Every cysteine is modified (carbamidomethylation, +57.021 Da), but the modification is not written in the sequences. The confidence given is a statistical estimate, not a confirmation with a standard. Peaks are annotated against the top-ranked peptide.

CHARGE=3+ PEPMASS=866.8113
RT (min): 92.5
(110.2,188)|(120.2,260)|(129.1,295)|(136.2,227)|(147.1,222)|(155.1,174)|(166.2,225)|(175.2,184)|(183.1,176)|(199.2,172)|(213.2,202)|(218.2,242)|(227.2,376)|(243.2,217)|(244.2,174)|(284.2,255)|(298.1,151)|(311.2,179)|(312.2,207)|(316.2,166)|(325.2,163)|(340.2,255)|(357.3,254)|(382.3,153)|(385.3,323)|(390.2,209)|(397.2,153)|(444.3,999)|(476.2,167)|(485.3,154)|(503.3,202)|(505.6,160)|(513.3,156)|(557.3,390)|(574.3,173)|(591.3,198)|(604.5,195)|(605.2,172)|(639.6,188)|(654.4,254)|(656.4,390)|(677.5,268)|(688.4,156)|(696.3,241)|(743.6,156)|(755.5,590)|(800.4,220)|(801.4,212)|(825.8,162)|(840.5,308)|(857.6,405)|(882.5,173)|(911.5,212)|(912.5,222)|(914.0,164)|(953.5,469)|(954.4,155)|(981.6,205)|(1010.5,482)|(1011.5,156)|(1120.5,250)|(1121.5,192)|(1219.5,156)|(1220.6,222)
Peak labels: 147.1 -> y1, 218.2 -> y2, 444.3 -> y4, 557.3 -> y5, 656.4 -> y6, 755.5 -> y7, 981.6 -> y9, 604.5 -> y11(2+), 325.2 -> b3, 677.5 -> b6, 840.5 -> b7, 953.5 -> b8, 1010.5 -> b9, 1220.6 -> b11, 696.3 -> b13(2+), 129.1 -> y1-H2O, 800.4 -> b15-H2O(2+), 136.2 -> immonium Y, 954.4 -> b8 iso1, 1011.5 -> b9 iso1
Candidate: [+26.0157]-LGQSQHYLGPLNGPELLVVLPEAK
Certainty: moderate

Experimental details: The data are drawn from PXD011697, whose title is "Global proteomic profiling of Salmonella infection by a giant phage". Sample conditions: organism: Salmonella enterica serovar Typhimurium; material: cells; medium: M9CA medium with glucose. Proteolysis: trypsin. Instrument of acquisition: Orbitrap Fusion Lumos. Fragments were measured at unit resolution, so match them within 0.5 m/z.